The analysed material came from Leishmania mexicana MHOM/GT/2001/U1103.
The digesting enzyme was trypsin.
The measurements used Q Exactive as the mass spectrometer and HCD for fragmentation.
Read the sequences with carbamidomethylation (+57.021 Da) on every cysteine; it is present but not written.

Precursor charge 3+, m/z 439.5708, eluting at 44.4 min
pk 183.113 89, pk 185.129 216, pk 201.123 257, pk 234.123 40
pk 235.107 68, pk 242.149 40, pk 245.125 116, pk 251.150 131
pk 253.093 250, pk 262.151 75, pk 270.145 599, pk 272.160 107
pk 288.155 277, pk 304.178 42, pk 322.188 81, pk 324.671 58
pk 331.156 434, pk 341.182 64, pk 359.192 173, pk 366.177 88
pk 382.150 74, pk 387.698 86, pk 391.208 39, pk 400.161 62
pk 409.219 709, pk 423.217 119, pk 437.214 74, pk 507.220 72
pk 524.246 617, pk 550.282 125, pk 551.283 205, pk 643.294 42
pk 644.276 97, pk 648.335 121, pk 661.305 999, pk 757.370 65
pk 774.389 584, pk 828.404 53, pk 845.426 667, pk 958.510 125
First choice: AISSLALHDFSR [almost certain, 99%]
Modified residues: none | Elemental formula: C58H93N17O18 | Mass error: +1.6 ppm | Intensity explained: 91% | Protein: Uncharacterized protein (LMXM_31_3150, E9B398) | Position in protein: 1095-1106 | Protein's organism: Leishmania mexicana | Measured neutral mass: 1315.691 Da
Assigned peaks: internal-IS-H2O 183.11 | b2 185.13 | internal-IS 201.12 | internal-FS 235.11 | y2-NH3 245.13 | internal-LH 251.15 | internal-HD 253.09 | y2 262.15 | internal-ISS-H2O 270.15 | b3 272.16 | internal-ISS 288.16 | internal-ALH 322.19 | y5²⁺ 331.16 | b4-H2O 341.18 | b4 359.19 | internal-LHD 366.18 | y6²⁺ 387.70 | y3-H2O 391.21 | internal-HDF 400.16 | y3 409.22 | y7²⁺ 423.22 | internal-ALHD 437.21 | y4-NH3 507.22 | y4 524.25 | y5-H2O 643.29 | y5-NH3 644.28 | y5 661.31 | y6-NH3 757.37 | y6 774.39 | y7-NH3 828.40 | y7 845.43 | y8 958.51